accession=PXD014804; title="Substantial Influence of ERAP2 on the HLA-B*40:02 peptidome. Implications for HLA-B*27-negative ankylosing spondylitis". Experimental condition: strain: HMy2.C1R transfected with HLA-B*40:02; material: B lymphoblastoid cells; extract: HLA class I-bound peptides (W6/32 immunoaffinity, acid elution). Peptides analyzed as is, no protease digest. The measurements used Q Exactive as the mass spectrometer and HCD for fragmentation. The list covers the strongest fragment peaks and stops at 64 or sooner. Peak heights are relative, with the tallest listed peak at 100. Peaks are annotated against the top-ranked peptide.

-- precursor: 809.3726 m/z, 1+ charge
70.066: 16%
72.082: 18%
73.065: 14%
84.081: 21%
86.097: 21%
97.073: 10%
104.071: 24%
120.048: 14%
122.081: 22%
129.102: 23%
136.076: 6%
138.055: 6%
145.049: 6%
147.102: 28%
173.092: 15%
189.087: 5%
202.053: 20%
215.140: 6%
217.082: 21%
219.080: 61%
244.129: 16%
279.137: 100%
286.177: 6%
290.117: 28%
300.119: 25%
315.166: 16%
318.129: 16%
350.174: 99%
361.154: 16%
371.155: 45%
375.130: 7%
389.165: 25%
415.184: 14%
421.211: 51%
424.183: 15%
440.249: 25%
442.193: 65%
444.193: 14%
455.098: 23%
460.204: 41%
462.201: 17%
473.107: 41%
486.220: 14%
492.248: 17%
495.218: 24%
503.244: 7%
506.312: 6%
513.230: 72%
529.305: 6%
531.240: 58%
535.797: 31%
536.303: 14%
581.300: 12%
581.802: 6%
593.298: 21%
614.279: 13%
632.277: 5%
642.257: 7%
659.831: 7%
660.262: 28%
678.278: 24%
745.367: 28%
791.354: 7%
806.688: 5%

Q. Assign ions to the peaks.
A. y2+ 279.137; y3+ 350.174; b6-H2O+ 513.230; b5-H2O+ 442.193; internal AM[+15.9949] 219.080; b6+ 531.240; y4+ 421.211; b4-H2O+ 371.155; b5+ 460.204; precursor-CH4SO+ 745.367; internal AAM[+15.9949] 290.117; b7-H2O+ 660.262; b4+ 389.165; b7+ 678.278; y6+ 593.298; imm. L/I 86.097; b2+ 217.082; y5+ 492.248; internal TAAA 315.166; internal AAAM[+15.9949] 361.154; b3+ 318.129; internal TAA 244.129; internal TA 173.092; b7-CH4SO+ 614.279; a6+ 503.244; precursor-H2O+ 791.354; y3-CH4SO+ 286.177; y2-CH4SO+ 215.140; a2+ 189.087

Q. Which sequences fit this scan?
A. SETAAAM[+15.9949]L
Estimated confidence: confident, 99%